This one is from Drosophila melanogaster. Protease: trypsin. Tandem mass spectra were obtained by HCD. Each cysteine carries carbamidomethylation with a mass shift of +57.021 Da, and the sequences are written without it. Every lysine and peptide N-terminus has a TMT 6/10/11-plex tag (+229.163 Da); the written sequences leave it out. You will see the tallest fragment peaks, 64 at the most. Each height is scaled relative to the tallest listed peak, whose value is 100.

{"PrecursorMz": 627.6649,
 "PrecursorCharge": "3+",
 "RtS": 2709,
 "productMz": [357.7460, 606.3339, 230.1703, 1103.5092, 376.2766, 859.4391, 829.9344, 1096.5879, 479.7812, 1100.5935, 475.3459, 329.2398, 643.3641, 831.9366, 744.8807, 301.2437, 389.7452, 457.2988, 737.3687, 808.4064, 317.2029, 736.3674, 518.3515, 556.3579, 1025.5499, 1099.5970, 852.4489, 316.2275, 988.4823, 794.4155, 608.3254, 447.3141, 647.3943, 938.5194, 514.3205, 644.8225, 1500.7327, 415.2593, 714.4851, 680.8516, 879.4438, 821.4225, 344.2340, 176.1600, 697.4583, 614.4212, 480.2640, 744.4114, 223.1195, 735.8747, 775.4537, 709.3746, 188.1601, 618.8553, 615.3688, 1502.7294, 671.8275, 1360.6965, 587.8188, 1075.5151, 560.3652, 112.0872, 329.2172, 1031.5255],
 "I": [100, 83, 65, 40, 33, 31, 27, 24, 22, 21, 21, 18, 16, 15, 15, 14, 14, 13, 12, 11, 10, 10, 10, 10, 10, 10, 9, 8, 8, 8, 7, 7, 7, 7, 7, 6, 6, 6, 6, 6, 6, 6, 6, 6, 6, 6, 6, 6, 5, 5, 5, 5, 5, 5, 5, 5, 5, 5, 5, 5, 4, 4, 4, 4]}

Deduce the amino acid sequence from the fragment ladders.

From precursor m/z 627.6649 and charge 3+, the neutral mass comes to 1879.973 Da.

b series, N-terminal residue first, counted from a proton (1.007):
b1 329.2398: +328.2325 = V with the terminal +229.16
b2 457.2988: +128.0590 = Q
b3 514.3205: +57.0217 = G
b4 643.3641: +129.0436 = E
b5 744.4114: +101.0473 = T
b6 859.4391: +115.0277 = D
b7 988.4823: +129.0432 = E
b8 1103.5092: +115.0269 = D
Last b -> MH+ - H2O (whole peptide): 759.46 = a stretch that the mass alone does not identify

Result: VQGETDED[759.46], incomplete where a mass is shown.

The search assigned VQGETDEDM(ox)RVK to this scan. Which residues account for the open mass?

759.46: M(ox)RVK(tmt), 759.463 by calculation
Calculated mass 1879.972 Da; observed 1879.973 Da.

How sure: very high
Ion assignments: 376.2766 (y1) | 475.3459 (y2) | 316.2275 (y3++) | 389.7452 (y4++) | 329.2398 (b1) | 457.2988 (b2) | 514.3205 (b3) | 643.3641 (b4) | 744.4114 (b5) | 859.4391 (b6) | 988.4823 (b7) | 1103.5092 (b8) | 614.4212 (y3-NH3) | 714.4851 (y4-CH4SO) | 357.7460 (y4-CH4SO++) | 1360.6965 (y10-CH4SO) | 301.2437 (a1) | 615.3688 (a4) | 1075.5151 (a8) | 606.3339 (prec-CH4SO+++) | 112.0872 (Imm-R-NH3) | 230.1703 (tag ion)